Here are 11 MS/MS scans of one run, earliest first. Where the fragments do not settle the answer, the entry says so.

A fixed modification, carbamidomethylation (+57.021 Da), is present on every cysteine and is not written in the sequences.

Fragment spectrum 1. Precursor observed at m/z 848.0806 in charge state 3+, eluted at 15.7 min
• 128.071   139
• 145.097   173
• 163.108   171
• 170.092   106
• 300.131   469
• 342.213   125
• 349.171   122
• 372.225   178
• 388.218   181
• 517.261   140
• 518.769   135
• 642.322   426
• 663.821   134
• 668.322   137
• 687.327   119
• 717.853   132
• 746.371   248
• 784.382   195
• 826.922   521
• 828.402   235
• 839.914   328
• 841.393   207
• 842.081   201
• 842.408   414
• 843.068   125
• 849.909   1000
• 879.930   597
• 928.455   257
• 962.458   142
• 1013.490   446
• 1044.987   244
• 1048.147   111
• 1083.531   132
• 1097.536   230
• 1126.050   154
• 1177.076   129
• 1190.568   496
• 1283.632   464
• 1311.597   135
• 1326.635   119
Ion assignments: no ion series assigned
Peptide: no peptide assigned

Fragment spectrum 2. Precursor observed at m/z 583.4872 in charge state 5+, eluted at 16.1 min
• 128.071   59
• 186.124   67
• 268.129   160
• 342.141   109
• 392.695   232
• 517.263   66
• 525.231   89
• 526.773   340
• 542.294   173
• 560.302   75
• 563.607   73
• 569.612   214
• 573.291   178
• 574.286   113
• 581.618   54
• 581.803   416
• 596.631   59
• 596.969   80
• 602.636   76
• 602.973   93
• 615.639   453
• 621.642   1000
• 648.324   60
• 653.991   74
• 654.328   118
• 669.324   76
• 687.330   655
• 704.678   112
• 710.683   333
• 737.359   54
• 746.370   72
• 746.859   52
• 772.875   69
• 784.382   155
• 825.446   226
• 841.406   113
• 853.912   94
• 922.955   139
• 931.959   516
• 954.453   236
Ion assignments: internal GK = 186.124, internal GPP[Oxidation] = 268.129, y8^2 = 392.695, y5 = 517.263, b18^3 = 569.612, y6 = 574.286, b19^3 = 602.636, b19^3 isotope = 602.973, b20^3 = 621.642, b21^3 = 653.991, b21^3 isotope = 654.328, y7-H2O = 669.324, y7 = 687.330, b23^3 = 710.683, y8 = 784.382, y9 = 841.406, b18^2 = 853.912, b20-H2O^2 = 922.955, b20^2 = 931.959, y10 = 954.453
Peptide: EGGKGPRGETGPAGRP[Oxidation]GEVGPP[Oxidation]GPP[Oxidation]GP[Oxidation]AGEK
Confidence: 0.35

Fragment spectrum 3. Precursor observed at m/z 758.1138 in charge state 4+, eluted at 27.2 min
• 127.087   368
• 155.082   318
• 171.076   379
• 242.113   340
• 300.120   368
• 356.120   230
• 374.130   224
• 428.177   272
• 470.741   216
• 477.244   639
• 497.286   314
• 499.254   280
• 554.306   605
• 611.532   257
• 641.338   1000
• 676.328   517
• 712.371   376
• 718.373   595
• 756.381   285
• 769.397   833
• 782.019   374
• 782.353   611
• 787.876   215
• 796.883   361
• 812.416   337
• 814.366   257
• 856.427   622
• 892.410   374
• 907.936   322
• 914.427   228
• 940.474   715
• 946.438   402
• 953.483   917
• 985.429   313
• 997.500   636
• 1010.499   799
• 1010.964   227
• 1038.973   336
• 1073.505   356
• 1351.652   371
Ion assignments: internal GP-CO = 127.087, internal GP = 155.082, internal P[Oxidation]G = 171.076, internal GSP = 242.113, internal P[Oxidation]GE = 300.120, internal P[Oxidation]GEQ = 428.177, b9^2 = 470.741, y11^2 = 477.244, y5 = 497.286, b10^2 = 499.254, y6 = 554.306, y7 = 641.338, b14^2 = 676.328, y8 = 712.371, y9 = 769.397, y18-H2O^2 = 782.353, b17-H2O^2 = 787.876, b17^2 = 796.883, b8 = 812.416, y10 = 856.427, b9 = 940.474, b20^2 = 946.438, y11 = 953.483, b10 = 997.500, y12 = 1010.499, b22^2 = 1038.973, b14 = 1351.652
Peptide: GHRGFSGLQGPP[Oxidation]GSPGSP[Oxidation]GEQGPSGASGPAGPR
Confidence: 0.35

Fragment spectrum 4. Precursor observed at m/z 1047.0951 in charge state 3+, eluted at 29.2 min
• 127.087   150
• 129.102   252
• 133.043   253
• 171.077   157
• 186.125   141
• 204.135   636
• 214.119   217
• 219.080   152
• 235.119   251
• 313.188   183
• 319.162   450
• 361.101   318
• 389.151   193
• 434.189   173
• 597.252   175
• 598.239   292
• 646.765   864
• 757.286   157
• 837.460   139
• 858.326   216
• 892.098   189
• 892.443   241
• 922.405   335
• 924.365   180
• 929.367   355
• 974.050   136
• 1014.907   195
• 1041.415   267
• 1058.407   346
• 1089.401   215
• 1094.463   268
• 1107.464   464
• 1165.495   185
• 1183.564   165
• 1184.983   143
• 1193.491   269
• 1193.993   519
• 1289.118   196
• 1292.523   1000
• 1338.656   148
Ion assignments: y1-H2O = 129.102, Imm-C(cam) = 133.043, y2-H2O = 186.125, y2 = 204.135, b2 = 219.080, internal PH = 235.119, y3 = 319.162, b3-H2O = 361.101, y4 = 434.189, y5 = 597.252, y10^2 = 598.239, y11^2 = 646.765, y6 = 757.286, y7 = 858.326, y8 = 929.367, y17^2 = 1014.907, y9 = 1058.407, y19^2 = 1107.464, y21-NH3^2 = 1184.983, y21^2 = 1193.491, y21^2 isotope = 1193.993, y11 = 1292.523
Peptide: MSCTCLGN[Deamidated]GKGEFKCDPHEATCYDDGK picked at isotope +1
Confidence: 0.80
Next best: MSCTCLGNGKGEFKCDPHEATCYDDGK picked at isotope +2 (prob. 0.10)
Either deamidation, or the instrument picked a heavier isotope.

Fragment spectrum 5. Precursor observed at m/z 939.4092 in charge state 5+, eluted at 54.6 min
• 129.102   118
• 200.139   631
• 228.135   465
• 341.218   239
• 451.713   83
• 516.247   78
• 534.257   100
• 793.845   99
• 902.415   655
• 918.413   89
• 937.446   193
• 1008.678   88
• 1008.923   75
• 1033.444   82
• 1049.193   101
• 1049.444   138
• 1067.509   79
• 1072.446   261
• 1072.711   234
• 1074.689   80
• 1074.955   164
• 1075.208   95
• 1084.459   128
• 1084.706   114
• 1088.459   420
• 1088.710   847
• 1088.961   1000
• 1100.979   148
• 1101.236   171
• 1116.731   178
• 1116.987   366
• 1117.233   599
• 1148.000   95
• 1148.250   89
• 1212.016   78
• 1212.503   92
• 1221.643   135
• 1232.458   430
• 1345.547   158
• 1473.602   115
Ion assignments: a2 = 200.139, b2 = 228.135, b3 = 341.218, y8^2 = 451.713, y8 = 902.415, y21^2 = 1212.016
Peptide: NLIGTYMCICGP[Oxidation]GYQRRPDGEGCIDENECQTKPGICENGR picked at isotope +2
Confidence: 0.45

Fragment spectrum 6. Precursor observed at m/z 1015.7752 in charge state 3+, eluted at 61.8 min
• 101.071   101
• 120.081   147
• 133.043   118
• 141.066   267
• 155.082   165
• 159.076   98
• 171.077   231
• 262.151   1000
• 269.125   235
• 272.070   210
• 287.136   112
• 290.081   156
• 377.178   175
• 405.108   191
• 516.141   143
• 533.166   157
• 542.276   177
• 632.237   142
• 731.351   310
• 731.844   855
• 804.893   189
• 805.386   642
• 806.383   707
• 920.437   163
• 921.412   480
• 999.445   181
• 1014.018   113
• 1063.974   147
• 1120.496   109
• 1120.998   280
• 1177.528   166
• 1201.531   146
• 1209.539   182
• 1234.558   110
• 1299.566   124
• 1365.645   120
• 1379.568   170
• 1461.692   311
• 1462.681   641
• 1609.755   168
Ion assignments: Imm-Q = 101.071, Imm-F = 120.081, Imm-C(cam) = 133.043, b2-H2O = 141.066, b2 = 159.076, y2 = 262.151, b3-H2O = 269.125, b3 = 287.136, y3 = 377.178, internal CED = 405.108, internal QCED = 533.166, internal PGVCK = 542.276, y13^2 = 731.351, y14^2 = 804.893, y7 = 806.383, y8 = 920.437, y19^2 = 1120.496, y19^2 isotope = 1120.998, y21^2 = 1234.558, y13 = 1461.692
Peptide: GTQCEDINECEVFPGVCKNGLCVN[Deamidated]SR picked at isotope +2
Confidence: 0.50

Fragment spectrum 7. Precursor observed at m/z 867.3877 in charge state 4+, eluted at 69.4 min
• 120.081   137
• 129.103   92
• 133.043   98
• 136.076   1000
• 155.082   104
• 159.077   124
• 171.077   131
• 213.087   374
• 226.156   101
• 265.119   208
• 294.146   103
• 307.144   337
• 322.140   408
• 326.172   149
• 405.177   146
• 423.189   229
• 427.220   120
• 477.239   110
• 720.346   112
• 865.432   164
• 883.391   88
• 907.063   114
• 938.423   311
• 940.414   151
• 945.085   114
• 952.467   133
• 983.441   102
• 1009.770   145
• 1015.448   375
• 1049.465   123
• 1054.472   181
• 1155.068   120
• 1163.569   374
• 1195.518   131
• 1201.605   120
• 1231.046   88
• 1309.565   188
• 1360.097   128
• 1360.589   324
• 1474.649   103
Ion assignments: Imm-F = 120.081, y1-H2O = 129.103, Imm-C(cam) = 133.043, Imm-Y = 136.076, b2 = 159.077, internal PD = 213.087, internal PK = 226.156, internal YT = 265.119, a3 = 294.146, y2 = 307.144, b3 = 322.140, internal PDI = 326.172, b4-H2O = 405.177, b4 = 423.189, internal TPDI = 427.220, y14^2 = 883.391, y23^3 = 907.063, y7 = 938.423, y15^2 = 940.414, y26^3 = 1015.448, y9 = 1163.569, y22^2 = 1309.565, y23^2 = 1360.097, y23^2 isotope = 1360.589
Peptide: TGYTPDITGTACVDLNECNQAPKPCNFICK plus a sodium ion in place of a proton (+21.982 Da), site not determined
Confidence: 0.40

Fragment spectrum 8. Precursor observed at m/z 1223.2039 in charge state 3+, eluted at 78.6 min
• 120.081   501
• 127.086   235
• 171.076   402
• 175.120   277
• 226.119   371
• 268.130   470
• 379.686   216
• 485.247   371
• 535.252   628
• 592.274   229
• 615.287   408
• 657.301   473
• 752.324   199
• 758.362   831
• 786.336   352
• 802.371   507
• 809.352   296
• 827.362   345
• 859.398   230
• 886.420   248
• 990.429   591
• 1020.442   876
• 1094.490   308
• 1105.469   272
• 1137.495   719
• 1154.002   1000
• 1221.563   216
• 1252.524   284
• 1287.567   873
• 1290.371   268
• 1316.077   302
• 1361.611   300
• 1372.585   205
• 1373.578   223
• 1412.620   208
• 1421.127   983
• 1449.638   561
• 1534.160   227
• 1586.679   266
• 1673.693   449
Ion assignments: Imm-F = 120.081, internal P[Oxidation]G = 171.076, y1 = 175.120, internal GPA = 226.119, internal GPP[Oxidation] = 268.130, y3 = 485.247, internal PP[Oxidation]GPP[Oxidation]G = 535.252, y5 = 657.301, b9-H2O = 752.324, y6 = 786.336, b10-H2O = 809.352, b10 = 827.362, y8 = 990.429, y19^2 = 1020.442, b13 = 1094.490, y21^2 = 1105.469, y9 = 1137.495, y22^2 = 1154.002, y10 = 1252.524, y25^2 = 1287.567, y26^2 = 1316.077, b16 = 1361.611, y27^2 = 1372.585, y28-NH3^2 = 1412.620, y28^2 = 1421.127, y29^2 = 1449.638, y14 = 1586.679, y15 = 1673.693
Peptide: GSQGSQGPAGPP[Oxidation]GPP[Oxidation]GPP[Oxidation]GPP[Oxidation]GVSGGGYDFGFEGDFYR
Confidence: 0.35

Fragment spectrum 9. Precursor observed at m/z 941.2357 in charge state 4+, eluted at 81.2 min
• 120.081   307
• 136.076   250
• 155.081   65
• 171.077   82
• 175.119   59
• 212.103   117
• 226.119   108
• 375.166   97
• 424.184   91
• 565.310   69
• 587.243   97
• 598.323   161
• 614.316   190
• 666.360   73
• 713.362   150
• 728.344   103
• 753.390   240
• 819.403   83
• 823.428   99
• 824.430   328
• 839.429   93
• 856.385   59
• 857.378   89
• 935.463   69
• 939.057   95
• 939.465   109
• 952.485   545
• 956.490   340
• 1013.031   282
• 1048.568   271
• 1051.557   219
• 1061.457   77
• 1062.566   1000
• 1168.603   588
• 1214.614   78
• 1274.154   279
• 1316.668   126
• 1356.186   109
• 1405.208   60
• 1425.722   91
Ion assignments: Imm-Y = 136.076, y1 = 175.119, internal PN = 212.103, internal PNY = 375.166, internal PDPN = 424.184, y4 = 565.310, internal PDPNY = 587.243, y5 = 666.360, y12^2 = 713.362, y6 = 753.390, y14^2 = 819.403, y7 = 824.430, y8-NH3 = 935.463, y8 = 952.485, b18^2 = 956.490, b19^2 = 1013.031, y9 = 1051.557, b20^2 = 1062.566, b22^2 = 1168.603, y10 = 1214.614, b24^2 = 1274.154, b12 = 1316.668, b26^2 = 1405.208, y12 = 1425.722
Peptide: LSVGSVYRPNQN[Deamidated]GRGLPDLVPDPNYVQASTYVQR picked at isotope +1
Confidence: 0.85
Order not fixed by the main ion series: L1-N12, G13-D18, P21-D22, P23-N24, Y31-Q33

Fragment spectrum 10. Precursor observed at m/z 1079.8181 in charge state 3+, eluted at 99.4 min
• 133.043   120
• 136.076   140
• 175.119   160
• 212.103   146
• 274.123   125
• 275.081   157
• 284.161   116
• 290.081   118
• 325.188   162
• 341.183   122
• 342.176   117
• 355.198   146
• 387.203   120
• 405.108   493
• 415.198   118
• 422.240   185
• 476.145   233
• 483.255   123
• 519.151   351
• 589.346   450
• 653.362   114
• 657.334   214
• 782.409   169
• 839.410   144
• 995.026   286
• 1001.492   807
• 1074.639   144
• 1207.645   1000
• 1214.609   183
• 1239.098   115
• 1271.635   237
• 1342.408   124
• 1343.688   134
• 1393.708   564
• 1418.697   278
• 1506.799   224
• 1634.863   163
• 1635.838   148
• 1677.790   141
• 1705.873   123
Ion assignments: Imm-C(cam) = 133.043, y1 = 175.119, b2 = 275.081, internal LPN = 325.188, internal CED = 405.108, b4 = 519.151, y5 = 589.346, y14^2 = 839.410, y17^2 = 1001.492, y10 = 1214.609, y11 = 1271.635, y12 = 1418.697, y14 = 1677.790
Peptide: [Carbamyl]-ACEDIDECSLPNICVFGTCHNLPGLFR
Confidence: 0.40

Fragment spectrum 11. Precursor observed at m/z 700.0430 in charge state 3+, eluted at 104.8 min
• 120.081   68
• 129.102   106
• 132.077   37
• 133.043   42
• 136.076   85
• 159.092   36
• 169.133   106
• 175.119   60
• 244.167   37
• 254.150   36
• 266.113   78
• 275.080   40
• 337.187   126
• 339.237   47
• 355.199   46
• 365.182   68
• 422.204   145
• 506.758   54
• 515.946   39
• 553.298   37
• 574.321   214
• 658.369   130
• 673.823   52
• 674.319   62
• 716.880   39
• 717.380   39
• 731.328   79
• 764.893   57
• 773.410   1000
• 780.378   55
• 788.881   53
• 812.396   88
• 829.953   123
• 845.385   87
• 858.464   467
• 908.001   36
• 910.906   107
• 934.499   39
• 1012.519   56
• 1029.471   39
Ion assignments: y1 = 175.119, internal GPV = 254.150, b3-H2O = 266.113, b4-H2O = 365.182, b5-H2O = 422.204, b6 = 553.298, y12^2 = 574.321, y16-NH3^2 = 764.893, y16^2 = 773.410, y17^2 = 829.953, y18^2 = 858.464, y19^2 = 908.001
Peptide: EGPVGLP[Oxidation]GIDGRP[Oxidation]GPIGPAGPR
Confidence: 0.30

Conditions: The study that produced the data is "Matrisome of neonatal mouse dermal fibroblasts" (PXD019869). Sample origin: Mus musculus. The enzyme used for digestion was trypsin. Spectra were acquired on LTQ Orbitrap Velos.